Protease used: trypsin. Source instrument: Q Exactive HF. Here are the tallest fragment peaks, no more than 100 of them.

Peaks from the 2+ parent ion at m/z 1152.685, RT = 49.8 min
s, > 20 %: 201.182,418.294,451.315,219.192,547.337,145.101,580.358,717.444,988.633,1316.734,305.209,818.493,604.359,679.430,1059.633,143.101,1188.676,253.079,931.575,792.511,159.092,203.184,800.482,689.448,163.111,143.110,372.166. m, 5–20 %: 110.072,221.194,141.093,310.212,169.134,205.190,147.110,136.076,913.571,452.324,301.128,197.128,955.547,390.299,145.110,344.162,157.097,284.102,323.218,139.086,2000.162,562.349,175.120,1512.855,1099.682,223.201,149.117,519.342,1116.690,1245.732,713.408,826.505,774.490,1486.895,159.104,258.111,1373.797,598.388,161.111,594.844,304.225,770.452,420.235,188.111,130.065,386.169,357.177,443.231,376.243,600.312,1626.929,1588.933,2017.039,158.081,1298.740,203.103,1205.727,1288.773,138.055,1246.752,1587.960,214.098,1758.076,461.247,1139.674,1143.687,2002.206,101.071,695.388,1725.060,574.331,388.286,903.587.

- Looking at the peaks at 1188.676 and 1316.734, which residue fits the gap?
  The observed gap, 128.058, agrees with the residue mass of glutamine (Q), 128.059.

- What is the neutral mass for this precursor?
  The calculation (m/z − 1.00728) × 2 returns 2303.355 Da.

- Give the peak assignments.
    451.315 y1
  580.358 y2
  679.430 y3
  792.511 y4
  988.633 y6
  1116.690 y7
  1245.732 y8
  1373.797 y9
  418.294 b1
  547.337 b2
  604.359 b3
  717.444 b4
  818.493 b5
  931.575 b6
  1059.633 b7
  1188.676 b8
  1316.734 b9
  1512.855 b11
  562.349 y2-H2O
  800.482 b5-H2O
  913.571 b6-H2O
  390.299 a1
  519.342 a2
  689.448 a4
  1143.687 precursor-H2O^2+
  169.134 internal PV-CO
  197.128 internal PV
  310.212 internal PVL
  386.169 internal QEQ
  101.071 imm(Q)

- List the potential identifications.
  {"(itraq8)-LEGLTLQEQPVLVEK(itraq8)": "99%"}

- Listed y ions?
  y1, y2, y3, y4, y6, y7, y8 and y9.

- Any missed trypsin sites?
  No, none.

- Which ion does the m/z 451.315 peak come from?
  m/z 451.315 corresponds to y1, i.e. the last residue (K), charge 1+.

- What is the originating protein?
  Methenyltetrahydrofolate synthase domain-containing protein (C7M84_023786, A0A3R7Q0U0), residues 536 to 550 (not unique: other genes encoding it, 1).